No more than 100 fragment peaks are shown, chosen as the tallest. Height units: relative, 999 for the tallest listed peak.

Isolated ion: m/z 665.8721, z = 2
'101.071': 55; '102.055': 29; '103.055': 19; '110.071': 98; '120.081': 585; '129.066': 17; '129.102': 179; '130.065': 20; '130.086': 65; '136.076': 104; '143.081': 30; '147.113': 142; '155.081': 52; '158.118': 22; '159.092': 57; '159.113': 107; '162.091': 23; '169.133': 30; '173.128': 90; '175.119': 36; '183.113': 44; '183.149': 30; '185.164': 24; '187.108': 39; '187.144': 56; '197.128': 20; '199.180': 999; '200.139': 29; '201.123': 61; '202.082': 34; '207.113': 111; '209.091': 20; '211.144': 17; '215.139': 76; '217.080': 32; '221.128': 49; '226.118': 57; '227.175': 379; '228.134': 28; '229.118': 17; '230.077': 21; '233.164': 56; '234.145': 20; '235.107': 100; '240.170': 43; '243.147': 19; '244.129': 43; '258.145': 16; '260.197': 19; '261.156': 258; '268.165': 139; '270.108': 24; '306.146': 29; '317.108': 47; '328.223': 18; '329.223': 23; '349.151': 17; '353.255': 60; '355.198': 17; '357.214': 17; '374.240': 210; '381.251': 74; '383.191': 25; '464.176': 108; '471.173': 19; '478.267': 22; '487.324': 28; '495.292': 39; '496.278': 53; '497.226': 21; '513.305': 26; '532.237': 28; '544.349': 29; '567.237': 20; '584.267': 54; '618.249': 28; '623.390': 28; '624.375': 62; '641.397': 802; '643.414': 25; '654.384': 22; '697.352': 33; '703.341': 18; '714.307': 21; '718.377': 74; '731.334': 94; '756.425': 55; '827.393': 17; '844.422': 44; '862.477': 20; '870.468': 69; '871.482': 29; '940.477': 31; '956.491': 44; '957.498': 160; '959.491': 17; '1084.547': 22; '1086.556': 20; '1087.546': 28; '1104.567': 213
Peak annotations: 120.081 imm. F, 129.102 y1-18, 130.086 y1-17, 147.113 y1, 155.081 PG internal, 199.180 a2, 200.139 IN-28 internal, 202.082 SN internal, 207.113 FS-28 internal, 227.175 b2, 228.134 IN internal, 230.077 ND internal, 235.107 FS internal, 243.147 y2-18, 244.129 y2-17, 261.156 y2, 268.165 PGI internal, 270.108 DPG internal, 317.108 SND internal, 349.151 FSN internal, 357.214 y3-17, 374.240 b3, 381.251 PGII internal, 383.191 DPGI internal, 464.176 FSND internal, 487.324 y4, 495.292 PGIIN internal, 544.349 y5, 624.375 y6-17, 641.397 y6, 756.425 y7, 827.393 b8-17, 844.422 b8, 870.468 y8, 940.477 b9-17, 957.498 b9, 1086.556 y10-18, 1087.546 y10-17, 1104.567 y10
Proposed sequence: LIFSNDPGIINK (confidence 99%)
Formula: C61H99N15O18; Theoretical neutral mass: 1329.7293 Da; Mass error: +0.3 ppm; Share of listed intensity explained: 70%; Bonds covered: 10 of 11; Residues the ladder does not order: none

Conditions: Source species: Drosophila melanogaster. Proteolysis: trypsin. Instrument and fragmentation method: Q Exactive, HCD.